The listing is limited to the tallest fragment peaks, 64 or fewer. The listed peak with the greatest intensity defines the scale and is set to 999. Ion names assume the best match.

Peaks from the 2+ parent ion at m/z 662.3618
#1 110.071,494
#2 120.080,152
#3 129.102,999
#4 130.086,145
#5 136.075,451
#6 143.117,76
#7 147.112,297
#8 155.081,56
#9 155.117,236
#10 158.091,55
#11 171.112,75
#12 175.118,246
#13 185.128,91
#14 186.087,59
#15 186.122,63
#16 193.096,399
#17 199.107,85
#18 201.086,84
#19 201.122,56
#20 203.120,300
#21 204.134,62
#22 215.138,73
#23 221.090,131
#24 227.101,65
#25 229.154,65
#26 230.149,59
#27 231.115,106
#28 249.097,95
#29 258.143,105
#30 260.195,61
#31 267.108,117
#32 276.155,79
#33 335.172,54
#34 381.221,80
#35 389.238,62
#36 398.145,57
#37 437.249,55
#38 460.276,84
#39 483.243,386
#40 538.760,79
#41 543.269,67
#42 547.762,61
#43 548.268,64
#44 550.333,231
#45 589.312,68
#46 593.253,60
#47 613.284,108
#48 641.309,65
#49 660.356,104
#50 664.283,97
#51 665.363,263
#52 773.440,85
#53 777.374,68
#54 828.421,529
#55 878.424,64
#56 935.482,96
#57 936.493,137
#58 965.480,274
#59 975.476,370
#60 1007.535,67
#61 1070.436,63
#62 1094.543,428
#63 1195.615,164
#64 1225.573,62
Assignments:
  147.112 y1 +K
  276.155 y2 +E
  389.238 y3 +L
  460.276 y4 +A
  589.312 y5 +E
  660.356 y6 +A
  773.440 y7 +L
  936.493 y8 +Y
  1007.535 y9 +A
  1195.615 y11 +TS
  230.149 b2 +KT
  935.482 b9
  129.102 y1-18
  130.086 y1-17
  258.143 y2-18
  136.075 Y immonium
Peptide: KTSAYLAEALEK (almost certain, 99%)
Elemental formula: C59H98N14O20; Monoisotopic mass: 1322.7082 Da; Precursor error: +0.7 ppm; Residues whose order the peaks leave open: none

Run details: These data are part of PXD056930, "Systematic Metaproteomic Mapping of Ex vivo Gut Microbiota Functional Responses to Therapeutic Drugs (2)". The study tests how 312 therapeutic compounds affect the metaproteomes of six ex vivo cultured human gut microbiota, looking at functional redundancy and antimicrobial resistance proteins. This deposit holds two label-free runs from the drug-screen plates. Recorded for this sample: organism: human gut metagenome; material: feces (ex vivo cultured gut microbiota). Digest: trypsin. The mass spectrometer used was Orbitrap Exploris 480, with HCD as the fragmentation method.